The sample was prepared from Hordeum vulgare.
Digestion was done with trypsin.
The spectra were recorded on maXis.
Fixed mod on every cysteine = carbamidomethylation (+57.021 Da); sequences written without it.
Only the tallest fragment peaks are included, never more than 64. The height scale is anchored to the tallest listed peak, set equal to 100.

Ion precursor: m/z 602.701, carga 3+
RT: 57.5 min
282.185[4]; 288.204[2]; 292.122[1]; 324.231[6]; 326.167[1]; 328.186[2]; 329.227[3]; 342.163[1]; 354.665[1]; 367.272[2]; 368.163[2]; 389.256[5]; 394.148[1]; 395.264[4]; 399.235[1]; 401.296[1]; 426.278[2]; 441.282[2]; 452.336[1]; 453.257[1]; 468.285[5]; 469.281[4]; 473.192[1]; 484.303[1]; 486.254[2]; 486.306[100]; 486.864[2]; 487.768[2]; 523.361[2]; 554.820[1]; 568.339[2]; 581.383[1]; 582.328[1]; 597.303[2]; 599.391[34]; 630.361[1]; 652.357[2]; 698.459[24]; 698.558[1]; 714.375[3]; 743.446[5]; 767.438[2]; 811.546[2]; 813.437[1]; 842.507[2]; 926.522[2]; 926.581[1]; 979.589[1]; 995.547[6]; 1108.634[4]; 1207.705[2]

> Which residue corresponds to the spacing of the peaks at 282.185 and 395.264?
The observed gap, 113.079, agrees with the residue mass of leucine or isoleucine (L/I), 113.084.

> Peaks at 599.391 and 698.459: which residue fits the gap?
The gap amounts to 99.068; the matching residue is valine (V) at residue mass 99.068.

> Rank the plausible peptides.
#1 APLLKDELDIVIPTIR (almost certain, 99%)

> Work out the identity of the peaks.
288.204 [y2 +IR], 389.256 [y3 +T], 486.306 [y4 +P], 599.391 [y5 +I], 698.459 [y6 +V], 811.546 [y7 +I], 926.581 [y8 +D], 282.185 [b3 +APL], 395.264 [b4 +L], 523.361 [b5 +K], 767.438 [b7 +DE], 995.547 [b9 +LD], 1108.634 [b10 +I], 554.820 [b10 2+], 1207.705 [b11 +V], 469.281 [y4-NH3], 581.383 [y5-H2O], 367.272 [a4], 324.231 [internal PLL], 328.186 [internal DIV], 473.192 [internal DELD]

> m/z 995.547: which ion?
That peak, m/z 995.547, is b9: the first 9 residues (APLLKDELD), charge 1+.

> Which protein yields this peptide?
UDP-arabinopyranose mutase (LOC123444476, A0A8I6XPB5), residues 2 to 17.